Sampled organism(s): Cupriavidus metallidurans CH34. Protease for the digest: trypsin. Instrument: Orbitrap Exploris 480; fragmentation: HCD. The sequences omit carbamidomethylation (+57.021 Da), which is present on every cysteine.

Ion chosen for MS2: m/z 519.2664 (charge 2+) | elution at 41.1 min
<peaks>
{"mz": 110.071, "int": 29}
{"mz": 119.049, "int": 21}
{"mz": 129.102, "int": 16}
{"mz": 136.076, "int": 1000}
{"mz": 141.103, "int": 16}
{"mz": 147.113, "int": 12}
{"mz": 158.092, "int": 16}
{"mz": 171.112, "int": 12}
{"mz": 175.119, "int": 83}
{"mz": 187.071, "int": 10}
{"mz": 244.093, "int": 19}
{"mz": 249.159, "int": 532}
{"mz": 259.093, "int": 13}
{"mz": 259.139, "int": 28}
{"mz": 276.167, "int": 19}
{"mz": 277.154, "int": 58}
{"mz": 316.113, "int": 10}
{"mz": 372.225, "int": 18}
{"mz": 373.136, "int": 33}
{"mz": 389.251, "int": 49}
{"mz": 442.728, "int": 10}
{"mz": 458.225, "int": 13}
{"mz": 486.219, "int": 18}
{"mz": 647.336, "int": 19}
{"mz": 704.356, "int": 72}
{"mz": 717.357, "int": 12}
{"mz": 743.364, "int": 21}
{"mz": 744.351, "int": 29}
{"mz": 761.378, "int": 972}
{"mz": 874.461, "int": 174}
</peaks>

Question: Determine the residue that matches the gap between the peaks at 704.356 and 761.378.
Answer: The gap amounts to 57.022; the matching residue is glycine (G) at residue mass 57.021.

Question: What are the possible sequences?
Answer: YLGGEELTR (confidence 0.99)

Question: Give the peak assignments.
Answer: 136.076 imm(Y), 158.092 y1-NH3+, 171.112 int. LG, 175.119 y1+, 187.071 int. GE, 244.093 int. GGE, 249.159 a2+, 259.093 int. EE, 276.167 y2+, 277.154 b2+, 316.113 int. GEE, 372.225 y3-NH3+, 373.136 int. GGEE, 389.251 y3+, 647.336 y5+, 704.356 y6+, 743.364 y7-H2O+, 744.351 b7-H2O+, 761.378 y7+, 874.461 y8+

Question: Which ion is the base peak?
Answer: Ion imm(Y) is the peak at m/z 136.076: the immonium ion of tyrosine.

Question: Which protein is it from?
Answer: Elongation factor G 1 (fusA1, Q1LI29), residues 237 to 245.